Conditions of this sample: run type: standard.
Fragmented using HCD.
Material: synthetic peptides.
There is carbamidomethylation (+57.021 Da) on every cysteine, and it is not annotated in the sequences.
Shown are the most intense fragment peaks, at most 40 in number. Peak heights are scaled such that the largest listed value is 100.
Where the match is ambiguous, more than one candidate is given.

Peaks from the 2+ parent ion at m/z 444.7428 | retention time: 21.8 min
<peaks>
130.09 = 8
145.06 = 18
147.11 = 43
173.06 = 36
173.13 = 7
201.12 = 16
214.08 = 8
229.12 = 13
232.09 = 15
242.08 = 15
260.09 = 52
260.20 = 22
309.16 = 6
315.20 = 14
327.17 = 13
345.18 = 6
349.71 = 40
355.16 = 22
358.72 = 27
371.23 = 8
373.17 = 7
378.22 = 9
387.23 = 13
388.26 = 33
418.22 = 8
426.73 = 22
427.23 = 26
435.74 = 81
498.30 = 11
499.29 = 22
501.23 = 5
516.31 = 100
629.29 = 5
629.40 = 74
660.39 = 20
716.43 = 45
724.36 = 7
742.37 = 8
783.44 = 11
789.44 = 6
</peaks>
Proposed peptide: DGSLQQLK
Est. probability: 99%
Calculated mass: 887.4712 Da
Precursor mass error: -0.2 ppm
Backbone bonds with an ion: 7 of 7
Peak labels:
| m/z | ion |
|---|---|
| 147.11 | y1 |
| 260.20 | y2 |
| 388.26 | y3 |
| 516.31 | y4 |
| 629.40 | y5 |
| 315.20 | y5++ |
| 716.43 | y6 |
| 358.72 | y6++ |
| 387.23 | y7++ |
| 173.06 | b2 |
| 260.09 | b3 |
| 373.17 | b4 |
| 501.23 | b5 |
| 629.29 | b6 |
| 742.37 | b7 |
| 130.09 | y1-NH3 |
| 371.23 | y3-NH3 |
| 498.30 | y4-H2O |
| 499.29 | y4-NH3 |
| 349.71 | y6-H2O++ |
| 378.22 | y7-H2O++ |
| 242.08 | b3-H2O |
| 355.16 | b4-H2O |
| 724.36 | b7-H2O |
| 145.06 | a2 |
| 232.09 | a3 |
| 345.18 | a4 |
| 435.74 | p-H2O++ |
| 173.13 | int(SL-CO) |
| 201.12 | int(SL) |